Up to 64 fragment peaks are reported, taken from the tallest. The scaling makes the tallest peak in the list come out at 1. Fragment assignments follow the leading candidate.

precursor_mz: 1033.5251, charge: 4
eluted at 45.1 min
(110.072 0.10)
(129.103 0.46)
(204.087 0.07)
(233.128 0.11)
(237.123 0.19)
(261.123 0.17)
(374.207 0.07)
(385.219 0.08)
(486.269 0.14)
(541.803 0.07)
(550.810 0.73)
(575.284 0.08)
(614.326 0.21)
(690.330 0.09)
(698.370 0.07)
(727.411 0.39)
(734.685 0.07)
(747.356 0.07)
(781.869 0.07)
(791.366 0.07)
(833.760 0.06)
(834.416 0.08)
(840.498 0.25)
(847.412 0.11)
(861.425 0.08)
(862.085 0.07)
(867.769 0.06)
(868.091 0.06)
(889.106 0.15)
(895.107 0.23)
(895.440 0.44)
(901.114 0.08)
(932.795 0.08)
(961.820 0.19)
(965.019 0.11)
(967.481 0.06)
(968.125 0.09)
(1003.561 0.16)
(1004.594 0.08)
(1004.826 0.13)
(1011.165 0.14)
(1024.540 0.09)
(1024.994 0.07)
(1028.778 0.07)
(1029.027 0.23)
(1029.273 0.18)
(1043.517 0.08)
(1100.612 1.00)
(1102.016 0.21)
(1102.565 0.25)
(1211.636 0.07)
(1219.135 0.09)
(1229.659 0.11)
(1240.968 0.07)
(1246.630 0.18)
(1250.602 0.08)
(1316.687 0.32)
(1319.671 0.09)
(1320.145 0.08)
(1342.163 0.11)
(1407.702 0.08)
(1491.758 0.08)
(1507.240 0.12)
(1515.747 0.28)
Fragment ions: 1100.612 y9; 550.810 y9^2+; 129.103 y1-H2O; 727.411 y6; 1316.687 y11; 1515.747 b28^2+; 840.498 y7; 1029.027 precursor-NH3^4+; 614.326 y5; 237.123 a2; 1246.630 y34^3+; 1029.273 precursor-NH3^4+ 13C; 261.123 internal PY; 1003.561 y8; 486.269 y4; 1507.240 b28-NH3^2+; 1342.163 b25-H2O^2+; 1229.659 y10; 233.128 internal PY-CO; 965.019 y17^2+; 847.412 b15^2+; 110.072 imm(H); 690.330 b12^2+; 1024.540 y18-H2O^2+; 1219.135 y22^2+; 385.219 y3; 901.114 b25^3+; 1250.602 b11; 1407.702 b26^2+; 575.284 b10^2+; 747.356 b13^2+; 698.370 b6; 374.207 internal PYI; 1028.778 precursor-H2O^4+; 541.803 y9-H2O^2+; 734.685 b20^3+; 1211.636 y10-H2O; 781.869 b14-H2O^2+
Best hit: TYKPAHGAHWTENSLGNSLHPTVTTISEPYIIQTHTK isolated at M+1
Match probability: 90%
Bond coverage: 18 of 36
Protein: Leucine-rich repeat-containing protein 4 (LRRC4, Q9HBW1)
Protein positions: 609-645
Organism: Homo sapiens
Neutral mass: 4130.071 Da (M+1 peak)

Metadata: The material is from Homo sapiens. Fragment ions were generated by HCD.